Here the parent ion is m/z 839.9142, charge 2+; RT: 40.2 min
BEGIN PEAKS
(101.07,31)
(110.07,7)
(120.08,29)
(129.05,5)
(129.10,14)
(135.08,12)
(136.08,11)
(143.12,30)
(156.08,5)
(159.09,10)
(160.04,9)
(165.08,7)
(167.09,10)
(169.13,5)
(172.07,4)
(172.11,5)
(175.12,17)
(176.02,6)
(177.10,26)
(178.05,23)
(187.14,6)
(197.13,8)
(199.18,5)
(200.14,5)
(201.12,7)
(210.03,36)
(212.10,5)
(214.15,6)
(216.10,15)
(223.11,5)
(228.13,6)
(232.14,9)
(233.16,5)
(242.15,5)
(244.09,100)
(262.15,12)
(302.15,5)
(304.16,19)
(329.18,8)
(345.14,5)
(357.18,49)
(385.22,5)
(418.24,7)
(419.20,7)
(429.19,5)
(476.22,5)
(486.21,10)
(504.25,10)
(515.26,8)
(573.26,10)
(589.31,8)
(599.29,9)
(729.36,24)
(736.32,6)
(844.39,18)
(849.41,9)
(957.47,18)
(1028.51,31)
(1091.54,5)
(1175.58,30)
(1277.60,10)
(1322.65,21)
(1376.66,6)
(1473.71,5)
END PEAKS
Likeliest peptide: (cam)-ADIFFALDSSHSVGR (prob. 0.70) / something unlisted (prob. 0.30)
Neutral mass: 1677.814 Da
Ions assigned: 244.09 is b2, 357.18 is b3, 101.07 is a1, 1028.51 is y10, 1175.58 is y11, 120.08 is imm. F, 729.36 is y7, 1322.65 is y12, 844.39 is y8, 957.47 is y9, 175.12 is y1, 216.10 is a2, 504.25 is b4, 232.14 is y2, 329.18 is a3, 110.07 is imm. H, 418.24 is y4

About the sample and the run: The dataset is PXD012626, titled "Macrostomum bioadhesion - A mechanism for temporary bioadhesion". The biological material was derived from Macrostomum lignano. Experimental condition: strain: DV1; material: adhesive footprints. The digesting enzyme was trypsin. MS/MS on Q Exactive, fragmentation by HCD.